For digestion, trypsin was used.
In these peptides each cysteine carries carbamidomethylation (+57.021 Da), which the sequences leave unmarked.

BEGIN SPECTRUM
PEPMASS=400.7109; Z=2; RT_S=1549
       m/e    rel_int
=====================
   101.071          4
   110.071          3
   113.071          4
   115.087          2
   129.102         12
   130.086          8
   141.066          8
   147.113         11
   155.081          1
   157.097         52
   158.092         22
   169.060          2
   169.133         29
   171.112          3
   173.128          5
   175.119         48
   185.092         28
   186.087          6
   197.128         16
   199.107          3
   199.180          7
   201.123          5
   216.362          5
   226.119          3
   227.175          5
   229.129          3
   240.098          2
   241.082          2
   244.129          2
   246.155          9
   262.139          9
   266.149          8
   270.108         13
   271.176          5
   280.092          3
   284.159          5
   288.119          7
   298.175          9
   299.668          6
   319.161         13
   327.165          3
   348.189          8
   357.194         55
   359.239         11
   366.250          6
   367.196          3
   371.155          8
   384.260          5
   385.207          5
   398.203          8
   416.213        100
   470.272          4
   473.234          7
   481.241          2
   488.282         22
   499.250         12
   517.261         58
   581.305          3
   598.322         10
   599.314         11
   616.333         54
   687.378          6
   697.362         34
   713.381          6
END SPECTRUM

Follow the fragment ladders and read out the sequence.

Neutral mass 799.407 Da (precursor m/z 400.7109, 2+).

Starting from water plus a proton (19.018), the y series reads from the C-terminus:
y1 147.113: +128.095 = K
y2 262.139: +115.026 = D
y3 319.161: +57.022 = G
y4 416.213: +97.052 = P
y5 517.261: +101.048 = T
y6 616.333: +99.072 = V
y7 713.381: +97.048 = P
What remains between the final y ion and the whole peptide (MH+)? 87.03 = S

The b ions, taken from the N-terminus, build up from a proton (1.007):
b2 185.092: +184.085 = a mass that would fit P + S
b3 284.159: +99.067 = V
b4 385.207: +101.048 = T

The peptide matched here is SPVTPGDK; its mass is calculated as 799.408 Da.

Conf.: firm, 99%
Annotated peaks: y1 147.113 | y2 262.139 | y3 319.161 | y4 416.213 | y5 517.261 | y6 616.333 | y7 713.381 | y7²⁺ 357.194 | b2 185.092 | b3 284.159 | b4 385.207 | y1-H2O 129.102 | y1-NH3 130.086 | y2-H2O 244.129 | y4-H2O 398.203 | y5-H2O 499.250 | y6-H2O 598.322 | y7-H2O²⁺ 348.189 | b3-H2O 266.149 | b4-H2O 367.196 | a2 157.097 | internal-PG 155.081 | internal-PV-CO 169.133 | internal-TP-CO 171.112 | internal-VT-CO 173.128 | internal-PV 197.128 | internal-TP 199.107 | internal-VT 201.123 | internal-PGD 270.108 | internal-PVT 298.175 | internal-TPGD 371.155